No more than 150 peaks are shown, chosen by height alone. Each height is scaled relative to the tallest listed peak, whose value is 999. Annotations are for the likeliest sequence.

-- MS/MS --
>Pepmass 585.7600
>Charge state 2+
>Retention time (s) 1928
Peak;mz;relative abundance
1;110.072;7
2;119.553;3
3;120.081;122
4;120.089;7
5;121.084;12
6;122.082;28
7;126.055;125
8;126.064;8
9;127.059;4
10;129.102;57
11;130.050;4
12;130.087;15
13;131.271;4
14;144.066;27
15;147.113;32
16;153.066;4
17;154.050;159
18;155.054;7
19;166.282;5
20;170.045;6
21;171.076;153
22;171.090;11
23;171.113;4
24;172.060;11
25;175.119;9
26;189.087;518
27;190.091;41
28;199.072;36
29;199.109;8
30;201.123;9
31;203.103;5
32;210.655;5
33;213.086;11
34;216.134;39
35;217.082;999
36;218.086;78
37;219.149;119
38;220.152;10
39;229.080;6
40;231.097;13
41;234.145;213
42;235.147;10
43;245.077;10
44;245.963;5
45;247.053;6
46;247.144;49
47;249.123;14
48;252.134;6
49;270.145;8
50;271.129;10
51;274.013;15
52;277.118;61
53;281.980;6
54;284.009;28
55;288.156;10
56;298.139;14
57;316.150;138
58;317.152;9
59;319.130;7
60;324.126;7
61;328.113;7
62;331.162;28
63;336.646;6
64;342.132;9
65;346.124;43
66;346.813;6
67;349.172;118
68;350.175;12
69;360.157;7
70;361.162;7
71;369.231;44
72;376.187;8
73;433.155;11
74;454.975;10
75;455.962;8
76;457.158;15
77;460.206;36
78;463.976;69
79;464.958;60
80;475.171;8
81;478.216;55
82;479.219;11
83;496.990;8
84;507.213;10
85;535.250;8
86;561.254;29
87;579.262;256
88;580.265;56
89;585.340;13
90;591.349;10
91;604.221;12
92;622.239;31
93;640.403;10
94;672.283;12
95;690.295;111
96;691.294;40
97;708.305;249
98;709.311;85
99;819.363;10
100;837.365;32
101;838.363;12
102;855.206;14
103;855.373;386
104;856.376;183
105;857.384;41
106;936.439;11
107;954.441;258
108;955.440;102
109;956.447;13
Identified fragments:
  120.08 imm F
  121.08 imm F 13C
  129.10 y1-H2O
  130.09 y1-NH3
  147.11 y1
  189.09 a2
  190.09 a2 13C
  199.07 b2-H2O
  203.10 internal ET-CO
  213.09 internal ET-H2O
  216.13 y2-H2O
  217.08 b2
  218.09 b2 13C
  219.15 internal VF-CO
  220.15 internal VF-CO 13C
  231.10 internal ET
  234.15 y2
  235.15 y2 13C
  245.08 internal ED
  247.14 internal VF
  249.12 internal FE-CO
  277.12 internal FE
  288.16 a3
  298.14 b3-H2O
  316.15 b3
  317.15 b3 13C
  328.11 internal TED-H2O
  331.16 y3-H2O
  346.12 internal TED
  349.17 y3
  350.18 y3 13C
  376.19 internal EVF
  433.16 internal TEDS
  460.21 y4-H2O
  478.22 y4
  479.22 y4 13C
  561.25 y5-H2O
  579.26 y5
  580.27 y5 13C
  690.30 y6-H2O
  691.29 y6-H2O 13C
  708.31 y6
  709.31 y6 13C
  837.37 y7-H2O
  838.36 y7-H2O 13C
  855.37 y7
  856.38 y7 13C
  857.38 y7 13C2
  936.44 y8-H2O
  954.44 y8
  955.44 y8 13C
  956.45 y8 13C2
Peptide call: SEVFETEDSK [0.99]
Molecular formula: C49H75N11O22; Monoisotopic mass: 1169.5088 Da; Precursor mass error: -2.9 ppm; Matched intensity: 81%; Bonds covered: 8 of 9; Measured neutral mass: 1169.505 Da; Order taken from the database: S1-E2

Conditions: Derived from Homo sapiens. Tandem mass spectra were obtained by HCD.